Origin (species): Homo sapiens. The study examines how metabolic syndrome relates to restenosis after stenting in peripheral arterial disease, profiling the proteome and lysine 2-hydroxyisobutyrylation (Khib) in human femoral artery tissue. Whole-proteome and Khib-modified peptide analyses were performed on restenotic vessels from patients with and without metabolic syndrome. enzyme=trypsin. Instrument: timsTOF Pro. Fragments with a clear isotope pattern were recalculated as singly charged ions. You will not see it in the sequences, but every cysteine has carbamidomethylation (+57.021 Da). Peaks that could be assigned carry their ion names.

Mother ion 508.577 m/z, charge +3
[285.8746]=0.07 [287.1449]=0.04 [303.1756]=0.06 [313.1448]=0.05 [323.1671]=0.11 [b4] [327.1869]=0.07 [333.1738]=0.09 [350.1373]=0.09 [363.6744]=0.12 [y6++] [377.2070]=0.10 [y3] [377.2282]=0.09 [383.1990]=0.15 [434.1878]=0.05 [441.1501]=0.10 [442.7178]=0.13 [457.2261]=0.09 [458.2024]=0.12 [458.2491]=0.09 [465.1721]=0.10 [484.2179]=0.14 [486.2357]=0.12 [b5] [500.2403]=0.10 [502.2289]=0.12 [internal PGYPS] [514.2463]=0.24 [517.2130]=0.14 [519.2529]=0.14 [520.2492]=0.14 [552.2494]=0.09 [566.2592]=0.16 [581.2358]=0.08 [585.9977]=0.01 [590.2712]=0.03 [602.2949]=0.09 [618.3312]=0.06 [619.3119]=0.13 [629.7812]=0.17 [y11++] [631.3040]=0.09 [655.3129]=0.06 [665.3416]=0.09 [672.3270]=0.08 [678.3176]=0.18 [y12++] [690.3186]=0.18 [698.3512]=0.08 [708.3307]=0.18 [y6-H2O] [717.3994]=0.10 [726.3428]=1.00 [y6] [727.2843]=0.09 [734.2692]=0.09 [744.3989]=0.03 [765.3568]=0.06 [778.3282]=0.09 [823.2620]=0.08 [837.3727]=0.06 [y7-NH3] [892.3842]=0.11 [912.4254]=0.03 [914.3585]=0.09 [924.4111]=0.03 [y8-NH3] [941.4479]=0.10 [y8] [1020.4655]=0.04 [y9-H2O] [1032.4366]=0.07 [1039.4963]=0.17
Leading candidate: PAPGYPSQPDHTEK
Match probability: 99%
Mods: none | Elemental formula: C67H98N18O23 | Monoisotopic mass: 1522.7052 Da | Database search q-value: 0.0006 | Neutral mass: 1522.709 Da | Order taken from the database: P1-A2, S7-Q8, P9-H11, T12-K14